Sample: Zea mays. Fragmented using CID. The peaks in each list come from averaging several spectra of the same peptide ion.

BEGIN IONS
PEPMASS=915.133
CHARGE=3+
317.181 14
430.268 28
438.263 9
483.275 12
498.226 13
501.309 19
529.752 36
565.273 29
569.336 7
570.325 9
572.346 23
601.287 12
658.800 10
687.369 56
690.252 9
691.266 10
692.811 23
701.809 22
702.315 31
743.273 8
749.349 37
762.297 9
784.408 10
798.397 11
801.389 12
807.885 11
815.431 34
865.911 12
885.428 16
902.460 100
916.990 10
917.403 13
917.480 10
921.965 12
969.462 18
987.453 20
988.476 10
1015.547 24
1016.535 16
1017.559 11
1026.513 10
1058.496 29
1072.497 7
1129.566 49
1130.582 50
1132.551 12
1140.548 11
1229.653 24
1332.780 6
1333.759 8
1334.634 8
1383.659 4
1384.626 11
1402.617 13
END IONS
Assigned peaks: {"y3": 317.181, "y4": 430.268, "b5-H2O": 438.263, "y5": 501.309, "y11²⁺": 565.273, "b7": 570.325, "y6": 572.346, "y7": 687.369, "y8-NH3": 798.397, "b10": 801.389, "y16²⁺": 807.885, "y8": 815.431, "y9-NH3": 885.428, "y9": 902.460, "b12-H2O": 969.462, "b12": 987.453, "y10": 1015.547, "y10+i": 1016.535, "b13": 1058.496, "b14": 1129.566, "b14+i": 1130.582, "b17-H2O": 1384.626, "b17": 1402.617}
Top candidate: LLASAGGSGSGEAAADSLVNLSQDAALAAR (confidence 90%)
PTMs: none | Cleavages seen: 15 of 29 | Order taken from the database: L1-G7, S8-S10, G11-E12, A15-S17, L18-V19, A28-R30